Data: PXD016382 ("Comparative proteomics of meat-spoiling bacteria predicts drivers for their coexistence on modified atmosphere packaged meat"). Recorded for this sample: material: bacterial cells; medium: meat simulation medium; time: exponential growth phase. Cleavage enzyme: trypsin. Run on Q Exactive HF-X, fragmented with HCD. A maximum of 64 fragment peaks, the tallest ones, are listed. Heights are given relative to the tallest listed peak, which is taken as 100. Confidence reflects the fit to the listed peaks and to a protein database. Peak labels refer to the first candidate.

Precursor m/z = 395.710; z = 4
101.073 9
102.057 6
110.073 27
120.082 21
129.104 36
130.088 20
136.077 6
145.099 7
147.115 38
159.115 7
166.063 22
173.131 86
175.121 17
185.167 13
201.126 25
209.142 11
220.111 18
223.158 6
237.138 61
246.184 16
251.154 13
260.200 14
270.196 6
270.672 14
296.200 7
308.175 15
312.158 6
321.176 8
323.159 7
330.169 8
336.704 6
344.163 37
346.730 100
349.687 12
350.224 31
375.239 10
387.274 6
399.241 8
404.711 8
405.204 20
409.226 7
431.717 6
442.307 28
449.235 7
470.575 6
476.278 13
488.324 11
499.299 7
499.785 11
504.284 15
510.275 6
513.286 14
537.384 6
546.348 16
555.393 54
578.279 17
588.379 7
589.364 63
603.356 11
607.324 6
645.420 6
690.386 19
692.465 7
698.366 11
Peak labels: 101.073 -> imm(Q), 102.057 -> imm(E), 110.073 -> imm(H), 120.082 -> imm(F), 175.121 -> y1, 308.175 -> b3, 321.176 -> y5^2, 349.687 -> y6^2, 375.239 -> y3, 404.711 -> y7-H2O^2, 405.204 -> y7-NH3^2, 449.235 -> y8^2, 470.575 -> y12^3, 504.284 -> y4, 698.366 -> y6
Suggested sequence: AVHLFDAQGHEVTR 0.99
Theoretical neutral mass: 1578.7903 Da | Cleavages seen: 8 of 13
Likely interfering peptide: VHLPVVK (2+), giving 147.115 -> y1, 237.138 -> b2, 246.184 -> y2, 350.224 -> b3, 442.307 -> y4, 546.348 -> b5, 555.393 -> y5, 645.420 -> b6